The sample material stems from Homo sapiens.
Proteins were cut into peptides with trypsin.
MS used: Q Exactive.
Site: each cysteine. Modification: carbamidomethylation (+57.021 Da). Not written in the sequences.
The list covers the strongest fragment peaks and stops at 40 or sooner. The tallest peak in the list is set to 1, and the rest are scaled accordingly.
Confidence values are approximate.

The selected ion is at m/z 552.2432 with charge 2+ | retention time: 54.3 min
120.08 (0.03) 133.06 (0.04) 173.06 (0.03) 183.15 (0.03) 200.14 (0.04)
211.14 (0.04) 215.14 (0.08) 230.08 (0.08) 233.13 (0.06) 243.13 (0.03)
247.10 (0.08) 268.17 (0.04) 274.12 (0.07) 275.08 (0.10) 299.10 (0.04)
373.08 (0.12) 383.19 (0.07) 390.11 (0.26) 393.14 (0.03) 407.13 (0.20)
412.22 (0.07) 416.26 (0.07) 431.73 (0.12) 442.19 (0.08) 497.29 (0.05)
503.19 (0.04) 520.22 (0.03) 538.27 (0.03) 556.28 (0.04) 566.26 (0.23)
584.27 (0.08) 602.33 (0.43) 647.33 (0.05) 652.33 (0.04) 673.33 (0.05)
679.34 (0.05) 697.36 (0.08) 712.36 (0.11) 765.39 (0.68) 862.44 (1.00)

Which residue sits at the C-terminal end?
Asparagine, symbol N.

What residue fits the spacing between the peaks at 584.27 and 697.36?
Difference 113.09, in line with leucine or isoleucine (L/I) (residue mass 113.08).

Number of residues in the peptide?
Residue count: 11.

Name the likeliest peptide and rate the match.
GDSGGPLLCNN, secure, 99%

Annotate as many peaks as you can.
y1 = 133.06 | b2 = 173.06 | y2-NH3 = 230.08 | y2 = 247.10 | int. GPL = 268.17 | b4-H2O = 299.10 | y3-NH3 = 390.11 | y3 = 407.13 | y4-NH3 = 503.19 | y4 = 520.22 | b7-H2O = 566.26 | b7 = 584.27 | b8-H2O = 679.34 | b8 = 697.36

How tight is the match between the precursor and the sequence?
The calculated m/z is 552.2429, so the error is +0.5 ppm.

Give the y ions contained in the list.
y1, y2, y3 and y4.